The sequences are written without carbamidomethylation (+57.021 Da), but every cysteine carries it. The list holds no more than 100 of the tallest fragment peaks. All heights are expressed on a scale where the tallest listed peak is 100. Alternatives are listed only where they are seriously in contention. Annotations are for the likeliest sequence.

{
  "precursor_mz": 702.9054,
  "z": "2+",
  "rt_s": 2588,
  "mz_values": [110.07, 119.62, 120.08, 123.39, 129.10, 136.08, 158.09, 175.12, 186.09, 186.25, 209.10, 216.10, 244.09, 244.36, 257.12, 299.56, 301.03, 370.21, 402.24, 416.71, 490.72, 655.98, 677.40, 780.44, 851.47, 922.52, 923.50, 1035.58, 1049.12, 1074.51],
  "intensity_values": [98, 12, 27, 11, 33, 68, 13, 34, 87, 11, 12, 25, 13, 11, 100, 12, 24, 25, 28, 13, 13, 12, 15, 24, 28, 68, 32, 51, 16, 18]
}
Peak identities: 110.07: imm(H); 158.09: a2; 175.12: y1; 186.09: b2; 257.12: b3; 370.21: b4; 402.24: y4; 780.44: y7; 851.47: y8; 922.52: y9; 1035.58: y10
Peptide call: ANALLAAQLHGVAR
Match confidence: 0.99
Precursor error: -2.5 ppm | Cleavages seen: 8 of 13 | Protein match: Phosphoglucomutase (pgm, A0A0K2GD12) | Position in protein: 177-190 | Protein's organism: Nitrospira moscoviensis | Precursor neutral mass: 1403.796 Da

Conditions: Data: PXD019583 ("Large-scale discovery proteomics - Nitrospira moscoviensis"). Material from Nitrospira moscoviensis was analysed. Sample details: run type: fraction series; strain: M-1; genome: NZ_CP011801.1; material: cells; medium: NOB mineral salts medium with nitrite; setting: membrane bioreactor, steady state; extract: soluble protein fraction, high pH reversed-phase fractionated; fraction: high pH fraction 6. Protein cleavage by trypsin. What were the spectra measured on? Q Exactive.